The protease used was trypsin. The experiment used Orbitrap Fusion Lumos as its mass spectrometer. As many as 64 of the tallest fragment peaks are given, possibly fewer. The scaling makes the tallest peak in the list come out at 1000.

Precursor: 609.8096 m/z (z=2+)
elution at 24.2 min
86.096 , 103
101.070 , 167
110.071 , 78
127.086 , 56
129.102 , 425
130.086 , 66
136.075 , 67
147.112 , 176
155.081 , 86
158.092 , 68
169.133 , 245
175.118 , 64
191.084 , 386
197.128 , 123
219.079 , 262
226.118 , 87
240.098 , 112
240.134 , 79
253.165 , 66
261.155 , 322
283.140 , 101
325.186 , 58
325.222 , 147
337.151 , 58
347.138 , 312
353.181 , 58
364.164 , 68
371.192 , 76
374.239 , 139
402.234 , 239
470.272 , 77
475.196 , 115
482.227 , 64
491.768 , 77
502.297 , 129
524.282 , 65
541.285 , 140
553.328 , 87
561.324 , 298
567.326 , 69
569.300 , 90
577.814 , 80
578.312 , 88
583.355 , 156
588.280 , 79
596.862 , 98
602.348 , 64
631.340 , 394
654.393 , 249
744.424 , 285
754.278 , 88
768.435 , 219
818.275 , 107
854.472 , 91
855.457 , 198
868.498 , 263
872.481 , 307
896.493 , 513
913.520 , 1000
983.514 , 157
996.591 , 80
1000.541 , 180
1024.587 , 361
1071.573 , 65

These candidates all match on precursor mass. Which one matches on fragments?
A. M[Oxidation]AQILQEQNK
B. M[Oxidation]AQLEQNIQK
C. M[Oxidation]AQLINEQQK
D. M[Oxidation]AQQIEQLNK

Result: D, M[Oxidation]AQQIEQLNK. Tally of matched b and y ions: 7 for A, 7 for B, 6 for C and 13 for D.

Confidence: 0.99
Assignments:
L/I immonium	86.096
Q immonium	101.070
y1-H2O	129.102
y1-NH3	130.086
y1	147.112
b2-CH4SO	155.081
a2	191.084
b2	219.079
y2	261.155
b3-CH4SO	283.140
b3	347.138
int(QIE-H2O)	353.181
int(QIE)	371.192
y3	374.239
b4	475.196
y8-H2O++	491.768
y4	502.297
b5-CH4SO	524.282
p-CH4SO++	577.814
p-CH4SO++ iso1	578.312
b5	588.280
y5	631.340
y6	744.424
y7-H2O	854.472
y7-NH3	855.457
y7	872.481
y8-NH3	983.514
y8	1000.541
y9	1071.573